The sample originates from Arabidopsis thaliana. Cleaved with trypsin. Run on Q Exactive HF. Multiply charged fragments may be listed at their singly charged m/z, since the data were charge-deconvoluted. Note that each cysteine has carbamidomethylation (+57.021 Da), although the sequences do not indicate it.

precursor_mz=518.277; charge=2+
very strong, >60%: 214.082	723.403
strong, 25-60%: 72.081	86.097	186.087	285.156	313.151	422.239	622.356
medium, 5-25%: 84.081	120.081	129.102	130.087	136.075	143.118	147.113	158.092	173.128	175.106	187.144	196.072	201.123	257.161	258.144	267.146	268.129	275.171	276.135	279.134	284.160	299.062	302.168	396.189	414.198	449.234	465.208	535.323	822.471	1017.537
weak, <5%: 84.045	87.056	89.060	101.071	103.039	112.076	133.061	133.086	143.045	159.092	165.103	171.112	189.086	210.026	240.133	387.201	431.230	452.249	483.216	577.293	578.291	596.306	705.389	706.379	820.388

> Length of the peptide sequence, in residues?
Number of residues: 9.

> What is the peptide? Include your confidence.
[+27.9949]-NAVTSIFQK (probable)

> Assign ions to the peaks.
immonium V: 72.081
immonium Q-NH3: 84.045
immonium K-NH3: 84.081
immonium L/I: 86.097
immonium N: 87.056
immonium Q: 101.071
immonium F: 120.081
y1-H2O: 129.102
y1-NH3: 130.087
b1: 143.045
int. AV-CO: 143.118
y1: 147.113
int. AV: 171.112
int. VT-CO: 173.128
a2: 186.087
int. TS: 189.086
b2-H2O: 196.072
int. VT: 201.123
b2: 214.082
y2-H2O: 257.161
y2-NH3: 258.144
y2: 275.171
int. FQ: 276.135
int. TSI-H2O: 284.160
a3: 285.156
int. TSI: 302.168
b3: 313.151
b4-H2O: 396.189
b4: 414.198
y3: 422.239
b5-H2O: 483.216
y4: 535.323
b6-H2O: 596.306
y5: 622.356
y6-H2O: 705.389
y6-NH3: 706.379
y6: 723.403
y7: 822.471

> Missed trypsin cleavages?
No, none.